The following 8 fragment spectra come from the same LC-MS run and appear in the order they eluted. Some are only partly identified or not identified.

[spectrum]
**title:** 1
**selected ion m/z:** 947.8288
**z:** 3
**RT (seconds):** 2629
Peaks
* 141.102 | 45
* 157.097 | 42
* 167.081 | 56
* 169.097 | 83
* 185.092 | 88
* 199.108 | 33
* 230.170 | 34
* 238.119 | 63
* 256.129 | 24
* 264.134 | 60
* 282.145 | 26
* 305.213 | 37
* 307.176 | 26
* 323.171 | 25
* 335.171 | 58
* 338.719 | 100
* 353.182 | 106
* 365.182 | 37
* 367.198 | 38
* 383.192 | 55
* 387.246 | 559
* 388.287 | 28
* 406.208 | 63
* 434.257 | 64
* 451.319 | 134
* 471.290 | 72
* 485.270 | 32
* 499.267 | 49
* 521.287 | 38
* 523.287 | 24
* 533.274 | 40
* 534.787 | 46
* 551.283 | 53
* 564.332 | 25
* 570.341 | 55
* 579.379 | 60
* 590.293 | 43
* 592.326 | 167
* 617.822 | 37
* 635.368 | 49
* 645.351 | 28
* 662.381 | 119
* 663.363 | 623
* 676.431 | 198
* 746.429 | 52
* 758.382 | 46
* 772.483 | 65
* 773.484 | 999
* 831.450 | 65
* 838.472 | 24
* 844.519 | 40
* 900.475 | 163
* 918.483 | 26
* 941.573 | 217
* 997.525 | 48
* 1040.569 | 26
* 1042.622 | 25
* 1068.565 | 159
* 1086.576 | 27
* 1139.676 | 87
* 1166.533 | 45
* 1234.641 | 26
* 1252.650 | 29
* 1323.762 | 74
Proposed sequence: (tmtpro)-ESAAPAS(ph)PAPSPAPSPTPAPPQK(tmtpro)
Reliability: firm
Mods: a TMTpro tag on the N-terminus, phosphorylation on S7 and a TMTpro tag on K23
Monoisotopic mass: 2840.4607 Da
Precursor error: +1.4 ppm
Cleavages seen: 16 of 22
Fragment matches: int AP-28 at 141.102, int PS-28 at 157.097, int PS-18 at 167.081, int AP at 169.097, int PS at 185.092, int PT at 199.108, int APS-18 at 238.119, int APS at 256.129, int PSP-18 at 264.134, int PSP at 282.145, whole tag at 305.213, int PPQ at 323.171, y3^2+ at 338.719, int PAPS at 353.182, int PTPA at 367.198, int PSPT at 383.192, y4^2+ at 387.246, b1 at 434.257, y1 at 451.319, y6^2+ at 471.290, b2 at 521.287, int PAPSPT at 551.283, a3 at 564.332, y8^2+ at 570.341, y2 at 579.379, b3 at 592.326, a4 at 635.368, b4-18 at 645.351, y10^2+ at 662.381, b4 at 663.363, y3 at 676.431, y12^2+ at 746.429, y4 at 773.484, b6 at 831.450, y14^2+ at 838.472, y5 at 844.519, b7-98 at 900.475, y6 at 941.573, b8-98 at 997.525, y7 at 1042.622, b9-98 at 1068.565, y8 at 1139.676, b9 at 1166.533, b11-98 at 1252.650, y10 at 1323.762

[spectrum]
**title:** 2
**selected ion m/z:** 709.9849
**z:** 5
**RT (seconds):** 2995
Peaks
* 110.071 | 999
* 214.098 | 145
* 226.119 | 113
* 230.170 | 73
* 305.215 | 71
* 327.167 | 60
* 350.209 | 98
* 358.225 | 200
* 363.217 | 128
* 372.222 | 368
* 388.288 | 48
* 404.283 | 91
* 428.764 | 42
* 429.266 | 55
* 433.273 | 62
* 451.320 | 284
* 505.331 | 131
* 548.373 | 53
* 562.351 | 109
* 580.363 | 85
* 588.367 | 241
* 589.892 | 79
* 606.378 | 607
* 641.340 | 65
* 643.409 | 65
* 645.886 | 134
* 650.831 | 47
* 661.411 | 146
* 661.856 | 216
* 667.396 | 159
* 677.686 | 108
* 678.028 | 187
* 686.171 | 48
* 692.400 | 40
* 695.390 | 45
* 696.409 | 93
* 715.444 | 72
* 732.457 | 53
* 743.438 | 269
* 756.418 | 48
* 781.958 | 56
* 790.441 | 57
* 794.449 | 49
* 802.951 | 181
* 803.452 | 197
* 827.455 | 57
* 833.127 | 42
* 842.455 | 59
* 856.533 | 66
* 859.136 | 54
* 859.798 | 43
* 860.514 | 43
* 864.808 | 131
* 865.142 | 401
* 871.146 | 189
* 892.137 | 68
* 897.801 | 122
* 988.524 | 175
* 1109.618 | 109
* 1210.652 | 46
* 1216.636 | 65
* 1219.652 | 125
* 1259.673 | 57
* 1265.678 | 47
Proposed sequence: (tmtpro)-VTTHIPQT(ph)PVRPETPNRTPSATLSEK(tmtpro)
Reliability: tentative
Other candidates: (tmtpro)-VTTHIPQTPVRPET(ph)PNRTPSATLSEK(tmtpro) (speculative)
Fragment matches (first sequence): immonium H at 110.071, int PQ at 226.119, whole tag at 305.215, b4-18^2+ at 363.217, b4^2+ at 372.222, b1 at 404.283, b5^2+ at 428.764, y1 at 451.320, b2 at 505.331, y2-18 at 562.351, y2 at 580.363, b3-18 at 588.367, b3 at 606.378, y3 at 667.396, a4 at 715.444, b4 at 743.438, y12^2+ at 802.951, y12^2+ M+1 at 803.452

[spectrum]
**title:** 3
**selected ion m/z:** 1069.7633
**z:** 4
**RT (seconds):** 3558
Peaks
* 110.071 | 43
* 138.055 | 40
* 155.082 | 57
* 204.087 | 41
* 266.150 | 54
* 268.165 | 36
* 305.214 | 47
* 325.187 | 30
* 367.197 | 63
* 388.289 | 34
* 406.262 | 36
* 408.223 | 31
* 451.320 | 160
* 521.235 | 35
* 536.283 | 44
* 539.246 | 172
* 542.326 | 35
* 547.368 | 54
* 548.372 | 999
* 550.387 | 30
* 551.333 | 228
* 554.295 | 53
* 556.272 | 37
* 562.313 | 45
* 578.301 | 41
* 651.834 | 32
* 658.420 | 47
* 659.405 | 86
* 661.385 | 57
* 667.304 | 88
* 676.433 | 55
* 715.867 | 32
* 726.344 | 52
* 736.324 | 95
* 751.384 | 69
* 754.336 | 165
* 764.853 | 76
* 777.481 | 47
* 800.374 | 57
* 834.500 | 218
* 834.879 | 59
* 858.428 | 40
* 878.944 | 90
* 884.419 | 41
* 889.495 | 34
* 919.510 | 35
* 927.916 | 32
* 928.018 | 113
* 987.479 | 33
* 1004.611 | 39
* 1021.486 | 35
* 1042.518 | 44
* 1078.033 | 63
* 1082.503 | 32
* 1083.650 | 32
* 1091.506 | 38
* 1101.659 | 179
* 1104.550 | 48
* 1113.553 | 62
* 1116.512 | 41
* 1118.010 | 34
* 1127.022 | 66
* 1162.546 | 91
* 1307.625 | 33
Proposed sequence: (tmtpro)-TSS(ph)VVEEHFQAS(ph)VSPTEAAPPATGDQSPGLGTQPK(tmtpro)
Reliability: tentative
Other candidates: (tmtpro)-TS(ph)SVVEEHFQAS(ph)VSPTEAAPPATGDQSPGLGTQPK(tmtpro) (speculative); (tmtpro)-TSS(ph)VVEEHFQASVS(ph)PTEAAPPATGDQSPGLGTQPK(tmtpro) (speculative); (tmtpro)-TS(ph)SVVEEHFQASVS(ph)PTEAAPPATGDQSPGLGTQPK(tmtpro) (speculative)
Fragment matches (first sequence): immonium H at 110.071, int PG at 155.082, int APP at 266.150, int PGL at 268.165, whole tag at 305.214, int PGLG at 325.187, int PPAT at 367.197, b1 at 406.262, y1 at 451.320, int PPATGD at 539.246, y8-18^2+ at 542.326, y2 at 548.372, y8^2+ at 551.333, int PGLGTQ at 554.295, b3-98 at 562.313, b8-98^2+ at 578.301, b9-98^2+ at 651.834, y3-18 at 658.420, y3-17 at 659.405, b4-98 at 661.385, y3 at 676.433, b10-98^2+ at 715.867, b11-98^2+ at 751.384, b10^2+ at 764.853, y4 at 777.481, b11^2+ at 800.374, y5 at 834.500, b12-98^2+ at 834.879, b5 at 858.428, b13-98^2+ at 884.419, b6-98 at 889.495, b6 at 987.479, y7 at 1004.611, y8-18 at 1083.650, b17-98^2+ at 1091.506, y8 at 1101.659, b7 at 1116.512, b18-98^2+ at 1127.022, b19-98^2+ at 1162.546

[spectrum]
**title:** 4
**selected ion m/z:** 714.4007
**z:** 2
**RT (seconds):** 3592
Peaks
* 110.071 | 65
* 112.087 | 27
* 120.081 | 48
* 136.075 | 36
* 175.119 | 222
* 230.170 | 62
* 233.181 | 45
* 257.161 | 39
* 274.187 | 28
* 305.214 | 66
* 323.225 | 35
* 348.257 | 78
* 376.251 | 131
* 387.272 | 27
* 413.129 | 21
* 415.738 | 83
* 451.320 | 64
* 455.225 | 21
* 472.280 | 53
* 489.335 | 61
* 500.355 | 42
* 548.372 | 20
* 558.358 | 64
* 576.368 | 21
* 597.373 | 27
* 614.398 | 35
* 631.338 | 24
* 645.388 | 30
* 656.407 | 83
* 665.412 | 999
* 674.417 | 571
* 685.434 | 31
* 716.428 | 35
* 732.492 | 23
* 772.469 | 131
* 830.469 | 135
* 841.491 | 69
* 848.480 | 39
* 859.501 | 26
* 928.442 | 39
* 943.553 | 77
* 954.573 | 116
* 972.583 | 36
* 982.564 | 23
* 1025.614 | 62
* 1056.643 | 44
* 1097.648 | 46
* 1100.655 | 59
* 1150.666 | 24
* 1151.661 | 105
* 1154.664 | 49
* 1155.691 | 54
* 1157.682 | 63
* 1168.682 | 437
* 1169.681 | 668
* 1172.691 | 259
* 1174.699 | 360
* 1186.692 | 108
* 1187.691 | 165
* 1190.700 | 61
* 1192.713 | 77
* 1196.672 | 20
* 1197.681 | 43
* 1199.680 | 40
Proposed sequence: (tmtpro)-AIS(ph)SANLLVR
Reliability: good
Other candidates: (tmtpro)-AISS(ph)ANLLVR (speculative)
Mods: a TMTpro tag on the N-terminus and phosphorylation on S3
Monoisotopic mass: 1426.7870 Da
Precursor error: -0.1 ppm
Cleavages seen: 9 of 9
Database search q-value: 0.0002
Fragment matches (first sequence): immonium R-17 at 112.087, y1 at 175.119, y2-17 at 257.161, y2 at 274.187, whole tag at 305.214, a1 at 348.257, b1 at 376.251, y3 at 387.272, b2 at 489.335, y4 at 500.355, b3-98 at 558.358, y5-17 at 597.373, y5 at 614.398, b4-98 at 645.388, parent-98^2+ at 665.412, y6 at 685.434, b5-98 at 716.428, y7 at 772.469, b6-98 at 830.469, y8-98 at 841.491, b6 at 928.442, b7-98 at 943.553, y9-98 at 954.573, b8-98 at 1056.643

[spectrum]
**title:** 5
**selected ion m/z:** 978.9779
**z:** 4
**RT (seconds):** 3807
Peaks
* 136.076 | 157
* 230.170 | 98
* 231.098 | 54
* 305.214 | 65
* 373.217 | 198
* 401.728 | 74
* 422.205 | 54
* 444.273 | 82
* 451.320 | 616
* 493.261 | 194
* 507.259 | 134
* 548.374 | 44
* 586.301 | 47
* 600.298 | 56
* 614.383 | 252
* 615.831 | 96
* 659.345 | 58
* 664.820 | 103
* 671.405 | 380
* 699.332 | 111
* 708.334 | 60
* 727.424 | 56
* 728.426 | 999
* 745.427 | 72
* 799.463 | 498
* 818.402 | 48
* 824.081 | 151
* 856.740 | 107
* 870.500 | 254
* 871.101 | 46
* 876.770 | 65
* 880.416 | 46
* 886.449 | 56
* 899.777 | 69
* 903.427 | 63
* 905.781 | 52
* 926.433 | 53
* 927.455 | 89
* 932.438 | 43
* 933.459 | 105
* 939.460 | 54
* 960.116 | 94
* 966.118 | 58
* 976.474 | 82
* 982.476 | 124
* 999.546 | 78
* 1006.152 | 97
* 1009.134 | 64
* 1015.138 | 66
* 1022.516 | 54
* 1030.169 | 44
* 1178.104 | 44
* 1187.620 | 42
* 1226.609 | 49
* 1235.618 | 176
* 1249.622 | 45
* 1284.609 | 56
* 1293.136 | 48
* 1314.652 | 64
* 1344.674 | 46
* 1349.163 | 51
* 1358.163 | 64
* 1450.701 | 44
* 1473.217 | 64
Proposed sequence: (tmtpro)-TRNS(ph)GIWESPELDRNLAEDASSTEAAGGYK(tmtpro)
Reliability: tentative
Other candidates: (tmtpro)-T(ph)RNSGIWESPELDRNLAEDASSTEAAGGYK(tmtpro) (speculative)
Fragment matches (first sequence): immonium Y at 136.076, int TE at 231.098, whole tag at 305.214, b4-98^2+ at 373.217, b5-98^2+ at 401.728, b4^2+ at 422.205, y1 at 451.320, b6^2+ at 507.259, b7^2+ at 600.298, y2 at 614.383, b8-98^2+ at 615.831, b9-98^2+ at 659.345, b8^2+ at 664.820, y3 at 671.405, b9-18^2+ at 699.332, b9^2+ at 708.334, y4 at 728.426, b4-98 at 745.427, y5 at 799.463, b18^3+ at 818.402, b19^3+ at 856.740, y6 at 870.500, b20^3+ at 880.416, b13-98^2+ at 886.449, b13-18^2+ at 926.433, y7 at 999.546, b24^3+ at 1015.138, y17^2+ at 1022.516, b18-98^2+ at 1178.104, y9 at 1187.620, b19-98^2+ at 1235.618, y21^2+ at 1249.622, b19^2+ at 1284.609, y22^2+ at 1293.136, b21-98^2+ at 1314.652, b22-98^2+ at 1358.163, y24^2+ at 1450.701, b24-98^2+ at 1473.217

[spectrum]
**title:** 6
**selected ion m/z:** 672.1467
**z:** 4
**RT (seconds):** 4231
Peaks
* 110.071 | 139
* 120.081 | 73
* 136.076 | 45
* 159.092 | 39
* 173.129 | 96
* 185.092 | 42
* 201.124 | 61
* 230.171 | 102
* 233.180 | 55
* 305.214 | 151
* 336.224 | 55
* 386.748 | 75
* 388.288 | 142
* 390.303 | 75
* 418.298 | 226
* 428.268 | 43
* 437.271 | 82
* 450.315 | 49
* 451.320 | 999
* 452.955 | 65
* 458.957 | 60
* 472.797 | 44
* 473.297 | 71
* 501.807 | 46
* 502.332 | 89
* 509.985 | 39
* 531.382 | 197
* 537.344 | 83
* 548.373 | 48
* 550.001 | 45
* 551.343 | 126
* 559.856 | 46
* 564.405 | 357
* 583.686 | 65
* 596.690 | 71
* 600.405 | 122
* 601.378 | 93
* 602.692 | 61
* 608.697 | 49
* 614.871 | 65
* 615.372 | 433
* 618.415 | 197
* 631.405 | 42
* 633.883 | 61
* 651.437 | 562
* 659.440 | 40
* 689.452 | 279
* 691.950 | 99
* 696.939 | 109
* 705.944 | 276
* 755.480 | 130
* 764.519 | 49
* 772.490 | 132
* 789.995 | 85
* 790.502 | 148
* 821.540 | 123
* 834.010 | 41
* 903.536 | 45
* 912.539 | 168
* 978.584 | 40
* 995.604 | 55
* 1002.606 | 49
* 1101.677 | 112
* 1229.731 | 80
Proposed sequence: (tmtpro)-ILSATTSK(tmtpro)VS(ph)STGLSLK(tmtpro)
Reliability: tentative
Other candidates: (tmtpro)-ILSATTSK(tmtpro)VSS(ph)TGLSLK(tmtpro) (speculative); (tmtpro)-ILSATTSK(tmtpro)VSST(ph)GLSLK(tmtpro) (speculative)
Fragment matches (first sequence): int LS-28 at 173.129, int LS at 201.124, whole tag at 305.214, a1 at 390.303, b1 at 418.298, y1 at 451.320, b2 at 531.382, y2 at 564.405, b3-18 at 600.405, b3 at 618.415, y3 at 651.437, b4 at 689.452, b8-18^2+ at 696.939, b8^2+ at 705.944, b9^2+ at 755.480, y4 at 764.519, b5-18 at 772.490, b10-98^2+ at 789.995, b5 at 790.502, y5 at 821.540, b13-98^2+ at 912.539, b7 at 978.584

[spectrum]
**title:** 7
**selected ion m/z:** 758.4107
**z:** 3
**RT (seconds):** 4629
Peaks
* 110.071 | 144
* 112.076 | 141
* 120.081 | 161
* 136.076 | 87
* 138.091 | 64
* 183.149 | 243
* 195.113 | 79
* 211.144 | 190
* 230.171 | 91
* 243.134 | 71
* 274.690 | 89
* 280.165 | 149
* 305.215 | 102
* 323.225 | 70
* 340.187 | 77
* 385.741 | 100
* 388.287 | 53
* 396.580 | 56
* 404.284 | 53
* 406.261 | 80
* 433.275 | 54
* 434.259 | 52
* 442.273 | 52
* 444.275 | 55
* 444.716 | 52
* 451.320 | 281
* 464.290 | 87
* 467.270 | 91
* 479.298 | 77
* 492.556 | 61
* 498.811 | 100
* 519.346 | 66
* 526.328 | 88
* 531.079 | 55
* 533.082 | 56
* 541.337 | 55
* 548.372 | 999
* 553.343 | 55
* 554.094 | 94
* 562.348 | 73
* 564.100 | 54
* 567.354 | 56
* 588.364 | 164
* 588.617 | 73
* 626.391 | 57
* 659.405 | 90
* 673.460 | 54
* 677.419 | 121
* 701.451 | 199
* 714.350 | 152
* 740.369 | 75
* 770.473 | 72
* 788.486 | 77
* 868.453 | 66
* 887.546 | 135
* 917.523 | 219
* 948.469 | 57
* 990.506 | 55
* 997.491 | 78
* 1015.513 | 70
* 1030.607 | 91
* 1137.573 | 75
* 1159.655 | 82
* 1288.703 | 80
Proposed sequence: (tmtpro)-TLS(ph)ISELEEPLEPK(tmtpro)
Reliability: firm
Mods: a TMTpro tag on the N-terminus, phosphorylation on S3 and a TMTpro tag on K14
Monoisotopic mass: 2272.2100 Da
Precursor error: +0.1 ppm
Cleavages seen: 7 of 13
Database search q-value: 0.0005
Fragment matches: int PL-28 at 183.149, int PL at 211.144, int EL at 243.134, y2^2+ at 274.690, whole tag at 305.215, int EPL at 340.187, b1 at 406.261, y5^2+ at 444.275, y1 at 451.320, b2 at 519.346, y2 at 548.372, b3-98 at 588.364, y3-18 at 659.405, y3 at 677.419, b4-98 at 701.451, b5-98 at 788.486, b5-18 at 868.453, y5 at 887.546, b6-98 at 917.523, b6-18 at 997.491, b6 at 1015.513, b7-98 at 1030.607, b8-98 at 1159.655, b9-98 at 1288.703

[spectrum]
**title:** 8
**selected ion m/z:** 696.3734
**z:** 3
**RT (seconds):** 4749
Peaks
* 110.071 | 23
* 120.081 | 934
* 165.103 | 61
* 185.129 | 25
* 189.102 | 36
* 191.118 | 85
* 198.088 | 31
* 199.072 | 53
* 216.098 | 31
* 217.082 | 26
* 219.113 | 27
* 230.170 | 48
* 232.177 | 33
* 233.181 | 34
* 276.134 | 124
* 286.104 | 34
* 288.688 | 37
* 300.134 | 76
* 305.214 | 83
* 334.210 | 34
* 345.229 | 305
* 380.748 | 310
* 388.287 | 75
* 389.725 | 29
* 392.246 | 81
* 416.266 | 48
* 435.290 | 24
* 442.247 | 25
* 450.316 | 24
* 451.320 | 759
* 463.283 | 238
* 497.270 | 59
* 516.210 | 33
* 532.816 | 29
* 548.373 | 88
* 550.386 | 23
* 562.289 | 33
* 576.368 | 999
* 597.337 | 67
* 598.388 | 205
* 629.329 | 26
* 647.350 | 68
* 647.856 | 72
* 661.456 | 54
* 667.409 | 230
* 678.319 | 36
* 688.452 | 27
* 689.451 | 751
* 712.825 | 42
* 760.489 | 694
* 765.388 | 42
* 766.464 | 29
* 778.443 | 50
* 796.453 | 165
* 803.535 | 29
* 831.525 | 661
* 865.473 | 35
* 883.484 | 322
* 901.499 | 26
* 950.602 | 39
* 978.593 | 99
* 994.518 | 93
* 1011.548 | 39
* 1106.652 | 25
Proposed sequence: (tmtpro)-SALLAAFQSES(ph)FK(tmtpro)
Reliability: firm
Mods: a TMTpro tag on the N-terminus, phosphorylation on S11 and a TMTpro tag on K13
Monoisotopic mass: 2086.0997 Da
Precursor error: -0.6 ppm
Cleavages seen: 11 of 12
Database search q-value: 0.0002
Fragment matches: immonium F at 120.081, int AL at 185.129, int AF-28 at 191.118, int QS-18 at 198.088, int SE-18 at 199.072, int QS at 216.098, int SE at 217.082, int AF at 219.113, int FQ at 276.134, whole tag at 305.214, y3-98^2+ at 334.210, b1 at 392.246, a2 at 435.290, y5-98^2+ at 442.247, y1 at 451.320, b2 at 463.283, a3 at 548.373, b3 at 576.368, y2 at 598.388, a4 at 661.456, y3-98 at 667.409, b4 at 689.451, b5 at 760.489, y3 at 765.388, y4-98 at 796.453, a6 at 803.535, b6 at 831.525, y5-98 at 883.484, a7 at 950.602, b7 at 978.593, y6-98 at 1011.548, b8 at 1106.652

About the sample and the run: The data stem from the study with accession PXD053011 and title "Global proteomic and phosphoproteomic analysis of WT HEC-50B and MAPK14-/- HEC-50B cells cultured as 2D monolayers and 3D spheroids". The specimen is from Homo sapiens. The study asks how 3D spheroid culture, which mimics malignant peritoneal effusion, changes the proteome and phosphoproteome of high grade endometrial carcinoma cells, and whether the kinase MAPK14 (p38a) is needed for these changes. Wild type and MAPK14 knockout HEC-50B cells were grown as 2D monolayers or 3D spheroids for 12 days in biological triplicate, then TMTpro 16plex labelled and pooled. These runs are the phosphopeptide-enriched fractions of the pooled plex. Recorded for this sample: strain: HEC-50B; material: cells; time: 12 days culture; extract: phosphopeptides (Fe-NTA enrichment); mixed conditions: wild type and MAPK14 knockout, 2D monolayer and 3D spheroid; fraction: 1. The peptides result from digestion with trypsin. These are HCD spectra acquired on Orbitrap Exploris 480.